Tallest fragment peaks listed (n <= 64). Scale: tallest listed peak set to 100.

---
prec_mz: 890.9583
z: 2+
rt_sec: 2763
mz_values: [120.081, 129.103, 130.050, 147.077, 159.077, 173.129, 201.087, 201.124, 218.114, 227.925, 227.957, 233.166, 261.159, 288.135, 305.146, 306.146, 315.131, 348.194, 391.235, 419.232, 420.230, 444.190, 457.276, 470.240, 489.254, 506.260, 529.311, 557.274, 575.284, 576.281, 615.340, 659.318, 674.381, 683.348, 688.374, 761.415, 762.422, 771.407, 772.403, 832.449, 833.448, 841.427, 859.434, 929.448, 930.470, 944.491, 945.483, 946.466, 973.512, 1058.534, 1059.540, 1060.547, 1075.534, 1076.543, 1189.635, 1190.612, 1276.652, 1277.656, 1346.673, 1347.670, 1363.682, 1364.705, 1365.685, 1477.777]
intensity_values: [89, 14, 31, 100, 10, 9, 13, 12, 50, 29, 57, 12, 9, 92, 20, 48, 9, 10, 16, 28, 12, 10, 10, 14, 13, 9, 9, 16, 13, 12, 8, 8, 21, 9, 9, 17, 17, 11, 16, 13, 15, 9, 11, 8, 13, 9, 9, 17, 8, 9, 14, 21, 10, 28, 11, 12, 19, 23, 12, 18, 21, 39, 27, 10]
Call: ASFLSSIDQASKQLSAQ
How sure: 0.99
Elemental formula: C76H125N21O28
Monoisotopic mass: 1779.9003 Da
Precursor mass error: +1.0 ppm
Intensity explained: 56%
Backbone bonds with an ion: 12 of 16
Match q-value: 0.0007
Protein's organism: Heterocephalus glaber
Measured neutral mass: 1779.902 Da
Order taken from the database: A1-S2, S6-I7, D8-Q9, K12-Q13
Labelled peaks:
immonium F 120.081
y1-17 130.050
y1 147.077
b2 159.077
internal-LS-28 173.129
y2-17 201.087
internal-LS 201.124
y2 218.114
internal-FL-28 233.166
internal-FL 261.159
b3-18 288.135
y3 305.146
b3 306.146
internal-DQA 315.131
internal-SFL 348.194
a4 391.235
b4 419.232
internal-SKQL 457.276
b5 506.260
b6-18 575.284
y6 674.381
b7-18 688.374
y7 761.415
y8 832.449
y10 1075.534
b13-17 1346.673
b13-17+i 1347.670
b13 1363.682

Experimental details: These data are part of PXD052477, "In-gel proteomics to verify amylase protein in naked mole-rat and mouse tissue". Species in the dataset: Mus musculus and Heterocephalus glaber. Recorded for this sample: extract: in-gel tryptic digest. The protein sample was treated with trypsin for digestion. Measured on Orbitrap Exploris 480 (HCD).